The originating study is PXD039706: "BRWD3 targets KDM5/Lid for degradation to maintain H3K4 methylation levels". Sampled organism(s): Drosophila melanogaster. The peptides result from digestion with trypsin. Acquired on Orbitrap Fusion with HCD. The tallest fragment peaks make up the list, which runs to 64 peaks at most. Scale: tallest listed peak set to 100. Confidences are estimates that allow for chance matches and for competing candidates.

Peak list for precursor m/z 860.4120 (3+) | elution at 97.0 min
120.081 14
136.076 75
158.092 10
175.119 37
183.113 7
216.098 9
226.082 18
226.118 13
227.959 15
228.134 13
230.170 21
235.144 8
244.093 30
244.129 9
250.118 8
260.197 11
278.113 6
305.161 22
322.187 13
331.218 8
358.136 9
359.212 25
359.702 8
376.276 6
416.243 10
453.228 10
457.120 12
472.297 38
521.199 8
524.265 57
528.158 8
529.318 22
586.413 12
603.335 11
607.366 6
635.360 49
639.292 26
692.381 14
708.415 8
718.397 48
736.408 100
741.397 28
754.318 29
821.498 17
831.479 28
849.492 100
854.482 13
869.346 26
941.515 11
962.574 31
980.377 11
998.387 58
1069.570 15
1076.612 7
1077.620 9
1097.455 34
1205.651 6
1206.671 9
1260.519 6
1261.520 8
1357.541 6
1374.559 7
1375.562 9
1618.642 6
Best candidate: [TMT6plex]-ELYTLLNENYVEDDDAMFR, 99%
From protein: Glycylpeptide N-tetradecanoyltransferase (Nmt, O61613) | Species: Drosophila melanogaster | Measured neutral mass: 2578.214 Da | Residues whose order the peaks leave open: none
Assigned peaks: 120.081: imm F; 136.076: imm Y; 158.092: y1-NH3; 175.119: y1; 216.098: int. NE-CO; 226.082: int. NE-H2O; 228.134: int. LN; 230.170: tag ion; 244.093: int. NE; 250.118: int. NY-CO; 278.113: int. NY; 305.161: y2-NH3; 322.187: y2; 331.218: a1; 358.136: int. NEN; 359.212: b1; 453.228: y3; 472.297: b2; 521.199: int. NENY; 524.265: y4; 607.366: a3; 635.360: b3; 639.292: y5; 708.415: a4; 718.397: b4-H2O; 736.408: b4; 754.318: y6; 821.498: a5; 831.479: b5-H2O; 849.492: b5; 869.346: y7; 962.574: b6; 980.377: y8-H2O; 998.387: y8; 1076.612: b7; 1077.620: b7 iso1; 1097.455: y9; 1205.651: b8; 1260.519: y10; 1261.520: y10 iso1; 1357.541: y11-NH3; 1374.559: y11; 1375.562: y11 iso1